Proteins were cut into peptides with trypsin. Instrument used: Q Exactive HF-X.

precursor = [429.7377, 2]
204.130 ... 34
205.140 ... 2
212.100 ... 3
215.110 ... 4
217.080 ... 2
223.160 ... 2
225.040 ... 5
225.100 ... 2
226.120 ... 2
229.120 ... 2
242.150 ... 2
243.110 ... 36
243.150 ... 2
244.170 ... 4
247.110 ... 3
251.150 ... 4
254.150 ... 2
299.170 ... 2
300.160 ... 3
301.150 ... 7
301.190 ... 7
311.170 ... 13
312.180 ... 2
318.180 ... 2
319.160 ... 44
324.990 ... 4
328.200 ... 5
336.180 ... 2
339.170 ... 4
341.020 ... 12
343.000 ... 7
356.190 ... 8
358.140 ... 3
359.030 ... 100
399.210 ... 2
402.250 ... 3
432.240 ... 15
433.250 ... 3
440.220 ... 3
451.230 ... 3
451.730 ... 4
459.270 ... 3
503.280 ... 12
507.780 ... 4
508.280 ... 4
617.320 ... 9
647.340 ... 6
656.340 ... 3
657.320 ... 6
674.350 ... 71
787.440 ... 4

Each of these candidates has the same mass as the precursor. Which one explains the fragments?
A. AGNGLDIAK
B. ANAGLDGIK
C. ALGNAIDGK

C. Matching b and y ions: 2 for A, 2 for B and 8 for C.

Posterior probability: 0.99
Marked peaks: b3 = 242.15; int. GNA = 243.11; int. NAI = 299.17; y6-18(2+) = 300.16; y3-18 = 301.15; y3 = 319.16; b4-17 = 339.17; b4 = 356.19; y4 = 432.24; y5 = 503.28; y6 = 617.32; y7-18 = 656.34; y7-17 = 657.32; y7 = 674.35; y8 = 787.44